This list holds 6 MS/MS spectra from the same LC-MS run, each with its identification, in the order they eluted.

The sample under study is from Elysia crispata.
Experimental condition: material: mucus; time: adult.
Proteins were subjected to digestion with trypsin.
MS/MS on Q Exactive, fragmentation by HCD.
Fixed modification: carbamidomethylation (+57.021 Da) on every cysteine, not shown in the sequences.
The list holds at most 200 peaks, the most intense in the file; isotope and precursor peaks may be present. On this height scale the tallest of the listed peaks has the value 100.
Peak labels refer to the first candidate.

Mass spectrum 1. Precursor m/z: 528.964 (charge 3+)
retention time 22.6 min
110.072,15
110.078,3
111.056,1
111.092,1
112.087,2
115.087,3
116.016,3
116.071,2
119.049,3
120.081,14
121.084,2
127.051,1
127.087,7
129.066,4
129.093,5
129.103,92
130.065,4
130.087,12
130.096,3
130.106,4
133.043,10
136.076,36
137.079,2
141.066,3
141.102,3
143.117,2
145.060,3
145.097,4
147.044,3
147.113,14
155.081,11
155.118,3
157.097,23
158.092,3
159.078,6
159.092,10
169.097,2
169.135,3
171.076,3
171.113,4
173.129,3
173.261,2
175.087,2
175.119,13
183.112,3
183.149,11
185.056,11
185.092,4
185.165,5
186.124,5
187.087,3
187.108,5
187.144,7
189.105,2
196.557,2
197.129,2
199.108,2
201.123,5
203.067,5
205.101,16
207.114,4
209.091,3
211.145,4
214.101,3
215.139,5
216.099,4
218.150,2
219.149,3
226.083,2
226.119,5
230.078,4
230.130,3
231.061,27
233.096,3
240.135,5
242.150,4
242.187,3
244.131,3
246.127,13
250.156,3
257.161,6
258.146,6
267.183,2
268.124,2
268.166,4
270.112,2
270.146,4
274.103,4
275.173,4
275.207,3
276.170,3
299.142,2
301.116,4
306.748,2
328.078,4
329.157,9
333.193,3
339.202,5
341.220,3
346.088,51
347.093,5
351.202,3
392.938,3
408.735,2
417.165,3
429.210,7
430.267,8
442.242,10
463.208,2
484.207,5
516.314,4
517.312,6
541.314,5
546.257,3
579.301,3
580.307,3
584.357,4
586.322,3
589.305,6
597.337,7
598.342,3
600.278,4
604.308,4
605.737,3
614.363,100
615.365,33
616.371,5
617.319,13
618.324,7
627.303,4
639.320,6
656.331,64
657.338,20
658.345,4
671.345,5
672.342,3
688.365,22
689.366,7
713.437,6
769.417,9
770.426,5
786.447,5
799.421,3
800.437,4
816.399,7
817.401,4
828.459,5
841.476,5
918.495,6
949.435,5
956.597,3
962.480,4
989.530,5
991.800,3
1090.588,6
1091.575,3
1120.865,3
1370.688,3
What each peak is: y(1) 147.113, y(2) 275.173, y(5) 516.314, y(7) 688.365, y(8)++ 408.735, b(3) 329.157, b(4) 442.242, b(5) 541.314, b(6) 656.331, b(7) 769.417, y(1)-H2O 129.103, y(1)-NH3 130.087, y(2)-H2O 257.161, y(2)-NH3 258.146, y(7)-NH3 671.345, y(8)-NH3 799.421, b(6)-NH3 639.320, immonium R-NH3 112.087, b(6) M+1 657.338, b(6) M+2 658.345, y(7)-NH3 M+1 672.342, y(7) M+1 689.366, b(7) M+1 770.426
Call: RGDIVDIKGDGAIQK
Estimated confidence: 0.99
Not ruled out: none
Modified residues: none

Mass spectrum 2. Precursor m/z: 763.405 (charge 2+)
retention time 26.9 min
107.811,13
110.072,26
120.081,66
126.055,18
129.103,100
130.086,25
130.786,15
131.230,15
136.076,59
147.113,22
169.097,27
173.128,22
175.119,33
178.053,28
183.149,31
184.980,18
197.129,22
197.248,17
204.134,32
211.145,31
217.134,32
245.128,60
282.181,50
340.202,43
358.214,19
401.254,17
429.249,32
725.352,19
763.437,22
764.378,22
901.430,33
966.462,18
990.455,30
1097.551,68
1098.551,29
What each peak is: y(1) 147.113, y(2) 204.134, y(9) 901.430, y(11) 1097.551, b(2) 245.128, b(3) 358.214, b(4) 429.249, y(1)-H2O 129.103, y(1)-NH3 130.086, b(3)-H2O 340.202, a(2) 217.134, a(4) 401.254, internal-AP 169.097, internal-PI-CO 183.149, internal-PV 197.129, internal-PI 211.145, internal-PIA 282.181, immonium H 110.072, immonium F 120.081, y(11) M+1 1098.551
Call: FPIAPVHSEGSTVGK
Estimated confidence: 0.90
Not ruled out: none
Modified residues: none

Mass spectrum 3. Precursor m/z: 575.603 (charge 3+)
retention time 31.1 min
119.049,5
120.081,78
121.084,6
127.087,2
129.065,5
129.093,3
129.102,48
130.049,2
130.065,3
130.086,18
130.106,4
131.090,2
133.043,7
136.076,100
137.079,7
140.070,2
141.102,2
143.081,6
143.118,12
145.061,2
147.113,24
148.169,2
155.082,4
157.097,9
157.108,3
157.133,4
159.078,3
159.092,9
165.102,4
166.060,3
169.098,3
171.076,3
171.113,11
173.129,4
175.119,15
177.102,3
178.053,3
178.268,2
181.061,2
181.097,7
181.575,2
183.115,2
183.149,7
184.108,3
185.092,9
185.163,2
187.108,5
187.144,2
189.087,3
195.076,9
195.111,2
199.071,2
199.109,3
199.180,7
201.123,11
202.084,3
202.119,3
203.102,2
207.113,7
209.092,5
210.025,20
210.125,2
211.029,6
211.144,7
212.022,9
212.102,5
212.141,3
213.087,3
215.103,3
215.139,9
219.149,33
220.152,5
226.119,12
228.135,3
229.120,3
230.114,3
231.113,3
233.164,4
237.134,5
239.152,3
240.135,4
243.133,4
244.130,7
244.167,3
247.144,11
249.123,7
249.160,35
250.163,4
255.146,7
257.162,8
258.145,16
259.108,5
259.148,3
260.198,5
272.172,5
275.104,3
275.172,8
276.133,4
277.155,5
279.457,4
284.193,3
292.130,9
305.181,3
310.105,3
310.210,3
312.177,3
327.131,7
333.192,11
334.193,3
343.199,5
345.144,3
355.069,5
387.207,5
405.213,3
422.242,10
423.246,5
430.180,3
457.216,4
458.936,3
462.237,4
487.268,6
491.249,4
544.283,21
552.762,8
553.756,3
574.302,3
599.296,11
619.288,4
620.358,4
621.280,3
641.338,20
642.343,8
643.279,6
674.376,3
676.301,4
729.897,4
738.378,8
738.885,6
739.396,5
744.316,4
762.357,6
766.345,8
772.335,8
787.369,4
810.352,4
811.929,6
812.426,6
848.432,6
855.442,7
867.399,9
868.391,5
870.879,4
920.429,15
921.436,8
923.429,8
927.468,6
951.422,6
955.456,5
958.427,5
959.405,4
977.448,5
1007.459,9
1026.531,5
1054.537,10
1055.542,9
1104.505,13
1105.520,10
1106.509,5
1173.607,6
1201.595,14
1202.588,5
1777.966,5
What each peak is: y(1) 147.113, y(2) 333.192, y(3) 462.237, y(4) 599.296, y(5) 762.357, y(7) 920.429, y(8) 1007.459, y(9) 1104.505, y(9)++ 552.762, b(2) 277.155, b(3) 405.213, y(1)-H2O 129.102, y(1)-NH3 130.086, b(3)-H2O 387.207, b(7)-H2O 787.369, a(2) 249.160, internal-PSGTYH 643.279, immonium Y 136.076, immonium W 159.092, y(1)-NH3 M+1 131.090, immonium Y M+1 137.079, a(2) M+1 250.163, y(2) M+1 334.193, y(7) M+1 921.436
Call: LYQTDPSGTYHEWK
Estimated confidence: 0.99
Not ruled out: none
Modified residues: none

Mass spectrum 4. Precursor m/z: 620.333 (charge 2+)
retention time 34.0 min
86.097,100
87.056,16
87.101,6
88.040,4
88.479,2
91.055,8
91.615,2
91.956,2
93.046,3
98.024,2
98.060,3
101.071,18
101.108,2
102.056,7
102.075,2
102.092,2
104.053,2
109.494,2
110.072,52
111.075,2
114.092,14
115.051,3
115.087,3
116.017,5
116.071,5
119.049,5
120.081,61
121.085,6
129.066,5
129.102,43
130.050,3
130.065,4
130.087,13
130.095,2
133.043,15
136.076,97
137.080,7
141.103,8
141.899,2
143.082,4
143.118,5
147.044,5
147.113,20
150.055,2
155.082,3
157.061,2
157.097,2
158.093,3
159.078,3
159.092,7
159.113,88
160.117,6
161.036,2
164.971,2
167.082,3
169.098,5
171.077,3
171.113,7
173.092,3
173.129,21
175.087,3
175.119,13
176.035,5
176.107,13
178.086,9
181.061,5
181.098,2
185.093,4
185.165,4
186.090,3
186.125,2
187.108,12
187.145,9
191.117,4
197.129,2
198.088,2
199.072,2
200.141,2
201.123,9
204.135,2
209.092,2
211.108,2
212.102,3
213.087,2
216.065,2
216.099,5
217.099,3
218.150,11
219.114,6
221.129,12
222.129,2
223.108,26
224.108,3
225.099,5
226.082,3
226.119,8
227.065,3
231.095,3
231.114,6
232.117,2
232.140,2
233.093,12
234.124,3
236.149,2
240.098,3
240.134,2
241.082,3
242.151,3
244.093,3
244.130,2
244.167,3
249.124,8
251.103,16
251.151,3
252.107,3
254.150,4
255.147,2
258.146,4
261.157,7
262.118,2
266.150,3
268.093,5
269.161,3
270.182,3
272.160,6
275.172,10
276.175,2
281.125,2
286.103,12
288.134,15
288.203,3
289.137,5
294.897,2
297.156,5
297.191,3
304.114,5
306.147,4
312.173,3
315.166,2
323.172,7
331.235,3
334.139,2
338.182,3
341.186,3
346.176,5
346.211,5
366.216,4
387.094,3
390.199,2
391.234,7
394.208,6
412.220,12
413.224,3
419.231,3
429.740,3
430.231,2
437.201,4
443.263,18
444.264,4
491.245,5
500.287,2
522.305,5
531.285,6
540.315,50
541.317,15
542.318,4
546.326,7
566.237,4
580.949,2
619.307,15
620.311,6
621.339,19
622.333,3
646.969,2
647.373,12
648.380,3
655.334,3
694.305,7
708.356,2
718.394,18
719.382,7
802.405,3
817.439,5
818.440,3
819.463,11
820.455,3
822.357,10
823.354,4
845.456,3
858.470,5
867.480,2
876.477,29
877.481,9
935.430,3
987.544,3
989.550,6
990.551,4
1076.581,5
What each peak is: y(1) 147.113, y(2) 218.150, y(3) 331.235, y(5) 546.326, y(6) 647.373, y(8) 819.463, y(9) 876.477, b(2) 251.103, y(1)-H2O 129.102, y(1)-NH3 130.087, y(2)-H2O 200.141, y(2)-NH3 201.123, y(9)-H2O 858.470, y(9)-H2O++ 429.740, y(9)-NH3++ 430.231, b(2)-H2O 233.093, b(3)-H2O 346.176, a(2) 223.108, internal-SLG-H2O 240.134, internal-LGT-H2O 254.150, internal-SLG 258.146, internal-LGT 272.160, immonium L/I 86.097, immonium Q 101.071, immonium K 101.108, immonium Y 136.076, immonium L/I M+1 87.101, immonium Q M+1 102.075, immonium Y M+1 137.080, b(2) M+1 252.107, y(6) M+1 648.380, y(9) M+1 877.481
Call: YSLGTATSQLAK
Estimated confidence: 0.99
Not ruled out: none
Modified residues: none

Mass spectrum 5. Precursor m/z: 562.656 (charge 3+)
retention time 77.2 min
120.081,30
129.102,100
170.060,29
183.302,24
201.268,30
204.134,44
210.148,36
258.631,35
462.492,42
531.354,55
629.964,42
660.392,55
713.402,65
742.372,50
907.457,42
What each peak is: y(2) 204.134, y(5) 531.354, y(6) 660.392, b(7) 713.402, y(1)-H2O 129.102
Call: ASMKPVVAELETLLGK
Estimated confidence: 0.90
Not ruled out: none
Modified residues: none

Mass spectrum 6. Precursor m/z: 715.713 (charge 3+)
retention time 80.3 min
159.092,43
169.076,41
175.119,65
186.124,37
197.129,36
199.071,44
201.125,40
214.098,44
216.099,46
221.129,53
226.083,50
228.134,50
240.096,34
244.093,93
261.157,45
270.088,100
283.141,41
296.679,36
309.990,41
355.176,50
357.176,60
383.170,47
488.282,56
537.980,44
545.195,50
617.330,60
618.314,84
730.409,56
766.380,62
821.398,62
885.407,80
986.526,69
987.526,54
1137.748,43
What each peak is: y(2) 261.157, y(4) 488.282, y(5) 617.330, y(6) 730.409, y(8) 986.526, b(2) 244.093, b(3) 357.176, b(2)-H2O 226.083, a(2) 216.099, y(8) M+1 987.526
Call: NELTFLDLNVQQIENLNK
Estimated confidence: 0.90
Not ruled out: none
Modified residues: none